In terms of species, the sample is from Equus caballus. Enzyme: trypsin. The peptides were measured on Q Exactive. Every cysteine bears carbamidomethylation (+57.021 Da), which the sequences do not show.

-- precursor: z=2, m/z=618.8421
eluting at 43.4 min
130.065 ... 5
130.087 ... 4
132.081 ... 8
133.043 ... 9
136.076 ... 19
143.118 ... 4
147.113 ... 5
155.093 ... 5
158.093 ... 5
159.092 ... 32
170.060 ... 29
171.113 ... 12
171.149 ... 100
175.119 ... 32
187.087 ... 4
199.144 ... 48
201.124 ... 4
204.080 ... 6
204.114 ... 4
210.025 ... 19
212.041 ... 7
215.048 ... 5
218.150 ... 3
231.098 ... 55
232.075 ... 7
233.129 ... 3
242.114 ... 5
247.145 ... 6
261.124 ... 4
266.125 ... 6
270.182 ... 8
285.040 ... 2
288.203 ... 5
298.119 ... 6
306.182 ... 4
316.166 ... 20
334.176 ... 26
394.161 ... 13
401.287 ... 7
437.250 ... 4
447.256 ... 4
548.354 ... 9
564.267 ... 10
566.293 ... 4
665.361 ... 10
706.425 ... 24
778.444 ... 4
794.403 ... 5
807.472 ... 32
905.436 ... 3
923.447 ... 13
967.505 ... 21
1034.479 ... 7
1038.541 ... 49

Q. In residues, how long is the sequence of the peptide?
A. A total of 11 residues.

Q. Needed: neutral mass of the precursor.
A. Multiplying (m/z − 1.00728) by 2 gives a neutral mass of 1235.670 Da.

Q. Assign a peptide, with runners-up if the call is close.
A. VVACTSAFLLR 99%

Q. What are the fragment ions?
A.
mz,ion
171.149,a2
1038.541,y9
199.144,b2
175.119,y1
807.472,y7
706.425,y6
967.505,y8
171.113,internal VA
133.043,imm. C(cam)
548.354,y4
270.182,b3
401.287,y3
232.075,internal AC
204.080,internal AC-CO
288.203,y2
158.093,y1-NH3
143.118,internal VA-CO

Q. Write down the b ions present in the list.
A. b2 and b3.

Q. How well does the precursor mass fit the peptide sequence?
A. From the calculated m/z, 618.8421, an error of 0.0 ppm follows.

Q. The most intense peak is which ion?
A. The annotation at m/z 171.149 is a2, which stands for the first 2 residues (VV), charge 1+, minus CO.

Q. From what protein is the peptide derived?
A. Biliverdin reductase B (BLVRB, F7D2D9), residues 122 to 132.